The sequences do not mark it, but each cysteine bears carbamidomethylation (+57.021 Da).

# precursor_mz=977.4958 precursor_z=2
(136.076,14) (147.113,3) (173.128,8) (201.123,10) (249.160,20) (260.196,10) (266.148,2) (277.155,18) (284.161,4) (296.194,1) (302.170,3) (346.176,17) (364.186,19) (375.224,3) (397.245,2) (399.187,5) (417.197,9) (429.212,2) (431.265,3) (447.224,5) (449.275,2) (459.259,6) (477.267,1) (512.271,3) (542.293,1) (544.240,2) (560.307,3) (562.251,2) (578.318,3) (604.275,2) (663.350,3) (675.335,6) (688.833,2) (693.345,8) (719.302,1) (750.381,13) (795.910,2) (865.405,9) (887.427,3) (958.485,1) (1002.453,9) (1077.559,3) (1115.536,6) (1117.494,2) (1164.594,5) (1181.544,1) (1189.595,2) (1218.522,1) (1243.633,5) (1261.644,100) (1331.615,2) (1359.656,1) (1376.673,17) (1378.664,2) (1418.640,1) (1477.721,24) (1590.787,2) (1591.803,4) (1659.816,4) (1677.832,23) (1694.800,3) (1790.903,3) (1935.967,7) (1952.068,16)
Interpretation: YLSLTDPSVLDSCKDLK (prob. 0.99)
Chemical formula: C85H140N20O30S
Theoretical neutral mass: 1952.9765 Da
Bond coverage: 14 of 16
Assignments: 136.076 -> imm Y; 147.113 -> y(1); 173.128 -> internal LS-CO; 201.123 -> internal LS; 249.160 -> a(2); 260.196 -> y(2); 266.148 -> internal PSV-H2O; 277.155 -> b(2); 284.161 -> internal PSV; 302.170 -> internal SLT; 346.176 -> b(3)-H2O; 364.186 -> b(3); 375.224 -> y(3); 397.245 -> internal PSVL; 399.187 -> internal DPSV; 417.197 -> internal SLTD; 449.275 -> a(4); 459.259 -> b(4)-H2O; 477.267 -> b(4); 512.271 -> internal PSVLD; 560.307 -> b(5)-H2O; 578.318 -> b(5); 663.350 -> y(5); 675.335 -> b(6)-H2O; 688.833 -> y(12)^2+; 693.345 -> b(6); 750.381 -> y(6); 795.910 -> y(14)^2+; 865.405 -> y(7); 958.485 -> b(9)-H2O; 1077.559 -> y(9); 1164.594 -> y(10); 1243.633 -> y(11)-H2O; 1261.644 -> y(11); 1359.656 -> y(12)-NH3; 1376.673 -> y(12); 1477.721 -> y(13); 1659.816 -> y(15)-H2O; 1677.832 -> y(15); 1694.800 -> b(15); 1790.903 -> y(16)

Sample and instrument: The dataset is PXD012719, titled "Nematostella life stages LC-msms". Organism(s): Nematostella vectensis. enzyme=trypsin. Instrument = Q Exactive. Multiply charged fragments may be listed at their singly charged m/z, since the data were charge-deconvoluted.